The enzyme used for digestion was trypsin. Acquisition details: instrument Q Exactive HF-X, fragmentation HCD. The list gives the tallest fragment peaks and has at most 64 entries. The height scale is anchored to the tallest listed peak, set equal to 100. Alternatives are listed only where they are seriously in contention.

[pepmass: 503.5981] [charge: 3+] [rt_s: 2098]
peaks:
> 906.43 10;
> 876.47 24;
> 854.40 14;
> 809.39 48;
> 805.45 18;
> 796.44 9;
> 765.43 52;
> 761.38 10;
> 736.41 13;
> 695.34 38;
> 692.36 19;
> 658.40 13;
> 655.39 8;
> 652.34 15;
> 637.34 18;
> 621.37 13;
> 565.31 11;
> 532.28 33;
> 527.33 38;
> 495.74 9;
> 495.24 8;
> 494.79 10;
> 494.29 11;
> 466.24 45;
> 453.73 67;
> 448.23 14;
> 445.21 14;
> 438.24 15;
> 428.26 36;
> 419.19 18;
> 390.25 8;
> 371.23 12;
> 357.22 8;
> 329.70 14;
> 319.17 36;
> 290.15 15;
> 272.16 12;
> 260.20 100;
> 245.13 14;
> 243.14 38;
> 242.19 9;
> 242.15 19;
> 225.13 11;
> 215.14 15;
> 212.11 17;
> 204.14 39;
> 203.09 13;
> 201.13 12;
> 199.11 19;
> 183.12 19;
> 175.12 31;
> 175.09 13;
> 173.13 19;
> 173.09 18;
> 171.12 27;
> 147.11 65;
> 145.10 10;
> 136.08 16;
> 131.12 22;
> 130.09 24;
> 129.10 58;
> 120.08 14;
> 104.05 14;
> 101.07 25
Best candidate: KAEVVQSDSVFN[+0.9840]GK
Estimated probability: 99%
Formula: C65H105N17O24; Monoisotopic mass: 1507.7518 Da; Precursor error: +13.7 ppm; Backbone bonds with an ion: 9 of 13; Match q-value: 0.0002; Organism: Carnobacterium divergens; Neutral mass: 1507.772 Da
Ion assignments:
  147.11 y1
  129.10 y1-H2O
  466.24 y4
  204.14 y2
  527.33 b5
  428.26 b4
  319.17 y3
  101.07 Q immonium
  130.09 y1-NH3
  183.12 b2-NH3
  419.19 y8-NH3 2+
  652.34 y6
  120.08 F immonium
  854.40 y8
  448.23 y4-H2O
  565.31 y5
  655.39 b6